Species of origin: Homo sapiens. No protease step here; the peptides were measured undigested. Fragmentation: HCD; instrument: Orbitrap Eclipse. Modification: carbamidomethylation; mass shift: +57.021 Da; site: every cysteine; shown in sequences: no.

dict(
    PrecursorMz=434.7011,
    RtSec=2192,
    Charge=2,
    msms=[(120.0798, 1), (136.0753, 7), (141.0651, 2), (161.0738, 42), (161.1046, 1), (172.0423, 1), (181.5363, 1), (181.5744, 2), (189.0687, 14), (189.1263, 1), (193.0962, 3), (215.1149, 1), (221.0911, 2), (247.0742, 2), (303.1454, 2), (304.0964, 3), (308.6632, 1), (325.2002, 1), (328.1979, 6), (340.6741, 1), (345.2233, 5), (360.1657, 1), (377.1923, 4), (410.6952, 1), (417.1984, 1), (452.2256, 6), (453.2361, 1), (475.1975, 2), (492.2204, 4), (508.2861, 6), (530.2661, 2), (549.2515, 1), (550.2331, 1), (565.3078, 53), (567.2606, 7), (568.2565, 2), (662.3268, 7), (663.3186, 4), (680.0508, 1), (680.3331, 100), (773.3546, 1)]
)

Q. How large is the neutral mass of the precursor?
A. 867.388 Da; that is (m/z − 1.00728) times 2.

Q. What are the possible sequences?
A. GMDGYRGI - 0.99

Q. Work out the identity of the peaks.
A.
| m/z | ion |
|---|---|
| 345.22 | y3+ |
| 508.29 | y4+ |
| 565.31 | y5+ |
| 680.33 | y6+ |
| 340.67 | y6++ |
| 189.07 | b2+ |
| 304.10 | b3+ |
| 328.20 | y3-NH3+ |
| 662.33 | y6-H2O+ |
| 161.07 | a2+ |
| 193.10 | internal-GY-CO |
| 221.09 | internal-GY |
| 247.07 | internal-MD |
| 377.19 | internal-GYR |
| 492.22 | internal-DGYR |
| 136.08 | imm Y |

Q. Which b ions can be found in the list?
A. b2 and b3.